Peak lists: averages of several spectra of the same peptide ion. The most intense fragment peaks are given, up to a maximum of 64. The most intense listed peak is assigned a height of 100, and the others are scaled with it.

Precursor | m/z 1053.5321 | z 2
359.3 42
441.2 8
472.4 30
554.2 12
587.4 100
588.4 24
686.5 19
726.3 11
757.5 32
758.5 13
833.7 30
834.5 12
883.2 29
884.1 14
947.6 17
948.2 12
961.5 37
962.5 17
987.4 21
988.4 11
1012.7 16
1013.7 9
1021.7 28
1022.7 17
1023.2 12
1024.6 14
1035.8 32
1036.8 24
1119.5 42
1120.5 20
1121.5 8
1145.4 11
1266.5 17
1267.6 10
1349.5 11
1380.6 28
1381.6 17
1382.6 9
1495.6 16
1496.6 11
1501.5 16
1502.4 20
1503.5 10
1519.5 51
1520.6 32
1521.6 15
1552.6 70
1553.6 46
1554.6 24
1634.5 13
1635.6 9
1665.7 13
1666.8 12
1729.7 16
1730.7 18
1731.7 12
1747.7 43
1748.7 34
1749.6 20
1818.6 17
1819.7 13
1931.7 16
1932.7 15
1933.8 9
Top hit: IVEVLGDNM(+15.99)GTGM(+15.99)AVDIALR, near certain
Modified residues: oxidation on M9 and oxidation on M13; Molecular formula: C88H152N24O31S2; Taxon: Escherichia coli; Order not shown by the fragments: I1-V2, G10-T11, G12-M13
Peak identities: [(359.3, "y3"), (472.4, "y4"), (587.4, "y5"), (686.5, "y6"), (757.5, "y7"), (961.5, "y9"), (1119.5, "y11"), (1266.5, "y12"), (1380.6, "y13"), (1495.6, "y14"), (1552.6, "y15"), (1665.7, "y16"), (833.7, "y16^2+"), (883.2, "y17^2+"), (947.6, "y18^2+"), (441.2, "b4"), (554.2, "b5"), (726.3, "b7"), (987.4, "b9"), (1145.4, "b11"), (1349.5, "b13"), (1519.5, "b15"), (1634.5, "b16"), (1747.7, "b17"), (1818.6, "b18"), (1931.7, "b19"), (1729.7, "b17-H2O"), (588.4, "y5 isotope"), (758.5, "y7 isotope"), (962.5, "y9 isotope"), (988.4, "b9 isotope"), (1120.5, "y11 isotope"), (1267.6, "y12 isotope"), (1381.6, "y13 isotope"), (1496.6, "y14 isotope"), (1520.6, "b15 isotope"), (1553.6, "y15 isotope"), (1635.6, "b16 isotope"), (1666.8, "y16 isotope"), (1730.7, "b17-H2O isotope"), (1748.7, "b17 isotope"), (1819.7, "b18 isotope"), (1932.7, "b19 isotope")]

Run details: Material from Escherichia coli was analysed. Method used for fragmentation: CID. Low-resolution MS/MS; allow 0.5 m/z on fragment masses.